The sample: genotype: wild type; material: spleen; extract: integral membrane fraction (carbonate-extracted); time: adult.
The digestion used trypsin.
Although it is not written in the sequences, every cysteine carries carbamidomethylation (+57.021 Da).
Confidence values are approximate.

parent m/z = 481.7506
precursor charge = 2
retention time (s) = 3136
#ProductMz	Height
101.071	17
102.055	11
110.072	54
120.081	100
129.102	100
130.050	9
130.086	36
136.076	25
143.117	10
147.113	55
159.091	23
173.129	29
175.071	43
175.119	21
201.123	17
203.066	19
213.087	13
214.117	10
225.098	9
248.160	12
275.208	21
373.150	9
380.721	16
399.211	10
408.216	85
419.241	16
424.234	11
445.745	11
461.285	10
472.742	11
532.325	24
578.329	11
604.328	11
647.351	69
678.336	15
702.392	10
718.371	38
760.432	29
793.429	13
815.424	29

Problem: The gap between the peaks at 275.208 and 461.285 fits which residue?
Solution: Gap of 186.077 observed, consistent with residue mass 186.079 for tryptophan (W).

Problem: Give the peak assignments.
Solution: 147.113 y1+, 275.208 y2+, 461.285 y3+, 532.325 y4+, 647.351 y5+, 760.432 y6+, 380.721 y6++, 424.234 y7++, 203.066 b2+, 129.102 y1-H2O+, 130.086 y1-NH3+, 175.071 a2+, 472.742 precursor-H2O++, 373.150 internal DAW, 159.091 W immonium

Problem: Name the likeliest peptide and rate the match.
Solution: DSLDAWKK
Certainty: high
Alternative assignments: none in contention

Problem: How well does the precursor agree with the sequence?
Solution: m/z (calc) = 481.7507; error = -0.3 ppm.

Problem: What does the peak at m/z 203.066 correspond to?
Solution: m/z 203.066 is labelled b2+, which refers to the first 2 residues (DS), charge 1+.